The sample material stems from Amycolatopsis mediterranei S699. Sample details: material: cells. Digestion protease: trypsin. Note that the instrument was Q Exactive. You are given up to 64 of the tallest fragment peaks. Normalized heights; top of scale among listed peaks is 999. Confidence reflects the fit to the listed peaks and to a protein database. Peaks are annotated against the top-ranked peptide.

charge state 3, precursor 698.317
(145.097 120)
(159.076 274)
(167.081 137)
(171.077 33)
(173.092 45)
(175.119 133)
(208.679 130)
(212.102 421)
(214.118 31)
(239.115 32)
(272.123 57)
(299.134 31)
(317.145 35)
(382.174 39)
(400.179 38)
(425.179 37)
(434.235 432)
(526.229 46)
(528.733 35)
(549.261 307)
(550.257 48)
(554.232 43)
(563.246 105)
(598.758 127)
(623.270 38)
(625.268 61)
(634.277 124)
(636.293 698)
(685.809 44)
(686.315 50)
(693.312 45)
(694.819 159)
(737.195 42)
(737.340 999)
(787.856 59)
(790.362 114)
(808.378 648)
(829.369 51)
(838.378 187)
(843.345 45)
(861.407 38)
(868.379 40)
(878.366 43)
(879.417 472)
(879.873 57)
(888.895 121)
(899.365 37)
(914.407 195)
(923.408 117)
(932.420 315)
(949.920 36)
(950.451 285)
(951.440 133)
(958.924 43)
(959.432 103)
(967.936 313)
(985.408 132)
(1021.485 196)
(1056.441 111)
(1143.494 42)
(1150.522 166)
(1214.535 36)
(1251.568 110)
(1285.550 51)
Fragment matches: y1 +R 175.119; y4 +STA 434.235; y5 +D 549.261; y6 +S 636.293; y7 +T 737.340; y8 +A 808.378; y9 +A 879.417; y10 +A 950.451; y11 +A 1021.485; y12 +E 1150.522; y13 +T 1251.568; y14++ +H 694.819; y16++ +GE 787.856; y17++ +T 838.378; y18++ +T 888.895; y19++ +S 932.420; y20++ +A 967.936; b2 +GT 159.076; b4 +AS 317.145; b12 1143.494; b13 +A 1214.535; b14 +A 1285.550; y8-H2O 790.362; y9-H2O 861.407; y14-H2O++ 685.809; y14-NH3++ 686.315; y17-H2O++ 829.369; y19-H2O++ 923.408; y20-H2O++ 958.924; y20-NH3++ 959.432; b3-H2O 212.102; b4-H2O 299.134; b5-H2O 400.179; b12-H2O++ 563.246; b13-H2O++ 598.758; b14-H2O++ 634.277; int(TA-CO) 145.097; int(TA) 173.092; int(AAA) 214.118; int(HT) 239.115; int(EAA) 272.123; int(TGEH) 425.179
Candidate: GTASTTGEHTEAAAATSDSTAR (0.99)
Theoretical neutral mass: 2091.9305 Da
Bond coverage: 17 of 21
Species: Amycolatopsis mediterranei
Order taken from the database: G1-T2, G7-E8, S19-A21